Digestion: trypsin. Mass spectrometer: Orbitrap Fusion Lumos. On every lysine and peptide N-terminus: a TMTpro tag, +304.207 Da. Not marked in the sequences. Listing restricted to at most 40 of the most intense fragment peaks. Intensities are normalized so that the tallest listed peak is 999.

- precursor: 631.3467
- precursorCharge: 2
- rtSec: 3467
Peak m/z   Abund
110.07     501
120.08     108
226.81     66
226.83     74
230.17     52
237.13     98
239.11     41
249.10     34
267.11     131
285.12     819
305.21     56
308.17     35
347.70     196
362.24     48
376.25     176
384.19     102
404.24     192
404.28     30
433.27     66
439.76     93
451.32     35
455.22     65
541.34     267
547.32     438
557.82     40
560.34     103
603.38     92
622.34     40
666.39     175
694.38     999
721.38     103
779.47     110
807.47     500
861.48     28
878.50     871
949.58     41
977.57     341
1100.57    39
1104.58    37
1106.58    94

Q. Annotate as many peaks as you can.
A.
285.12  y2
384.19  y3
455.22  y4
362.24  b1
433.27  b2
547.32  b3
694.38  b4
807.47  b5
878.50  b6
977.57  b7
557.82  b8 2+
267.11  y2-H2O
861.48  b6-NH3
666.39  a4
779.47  a5
949.58  a7
622.34  parent-H2O 2+
237.13  int(VH)
308.17  int(AVH)
110.07  immonium H
120.08  immonium F
305.21  cleaved tag

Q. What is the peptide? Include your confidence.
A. GANFIAVHE
Match confidence: 99%
Competing matches: nothing close